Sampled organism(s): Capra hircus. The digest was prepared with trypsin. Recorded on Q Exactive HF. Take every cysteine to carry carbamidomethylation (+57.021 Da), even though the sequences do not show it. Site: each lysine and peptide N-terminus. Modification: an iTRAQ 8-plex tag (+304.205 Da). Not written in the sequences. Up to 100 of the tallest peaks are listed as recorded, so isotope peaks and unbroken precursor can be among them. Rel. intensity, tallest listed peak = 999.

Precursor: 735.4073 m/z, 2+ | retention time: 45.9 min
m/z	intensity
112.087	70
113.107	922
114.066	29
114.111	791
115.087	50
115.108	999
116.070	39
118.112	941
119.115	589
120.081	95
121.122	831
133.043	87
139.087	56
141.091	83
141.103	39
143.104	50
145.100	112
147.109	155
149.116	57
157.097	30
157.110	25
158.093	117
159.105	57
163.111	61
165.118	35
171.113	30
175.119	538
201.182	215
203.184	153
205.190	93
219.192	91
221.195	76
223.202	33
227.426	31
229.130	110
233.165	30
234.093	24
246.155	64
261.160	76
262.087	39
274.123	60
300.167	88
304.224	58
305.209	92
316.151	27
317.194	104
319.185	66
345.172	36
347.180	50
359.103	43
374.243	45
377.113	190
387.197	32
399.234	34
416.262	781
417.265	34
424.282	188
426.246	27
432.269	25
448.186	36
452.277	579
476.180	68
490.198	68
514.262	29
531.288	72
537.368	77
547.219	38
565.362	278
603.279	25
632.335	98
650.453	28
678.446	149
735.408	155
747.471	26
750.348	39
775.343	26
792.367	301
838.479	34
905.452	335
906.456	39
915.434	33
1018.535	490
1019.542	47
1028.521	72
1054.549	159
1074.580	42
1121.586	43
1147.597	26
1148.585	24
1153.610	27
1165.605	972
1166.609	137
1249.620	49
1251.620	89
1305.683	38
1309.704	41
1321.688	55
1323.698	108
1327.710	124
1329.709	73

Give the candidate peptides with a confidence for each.
FLICTDVAAR (0.99)

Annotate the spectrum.
112.087	R-NH3 immonium
113.107	tag reporter
114.111	tag reporter
115.108	tag reporter
118.112	tag reporter
119.115	tag reporter
121.122	tag reporter
133.043	C(cam) immonium
157.110	y1-H2O
158.093	y1-NH3
171.113	internal VA
175.119	y1
229.130	y2-NH3
234.093	internal CT-CO
246.155	y2
262.087	internal CT
274.123	internal IC
300.167	y3-NH3
316.151	internal TDV
317.194	y3
359.103	internal CTD-H2O
377.113	internal CTD
399.234	y4-NH3
416.262	y4
417.265	y4+i
424.282	a1
452.277	b1
476.180	internal CTDV
490.198	internal ICTD
514.262	y5-NH3
531.288	y5
537.368	a2
565.362	b2
632.335	y6
650.453	a3
678.446	b3
735.408	prec(2+)
775.343	y7-NH3
792.367	y7
838.479	b4
905.452	y8
906.456	y8+i
1018.535	y9
1019.542	y9+i
1054.549	b6
1153.610	b7

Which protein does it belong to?
ATP-dependent RNA helicase (DDX1, A0A452E6Q6), residues 568 to 577 (shared; other genes: 2).

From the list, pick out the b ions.
b1, b2, b3, b4, b6 and b7.

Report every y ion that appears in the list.
y1, y2, y3, y4, y5, y6, y7, y8 and y9.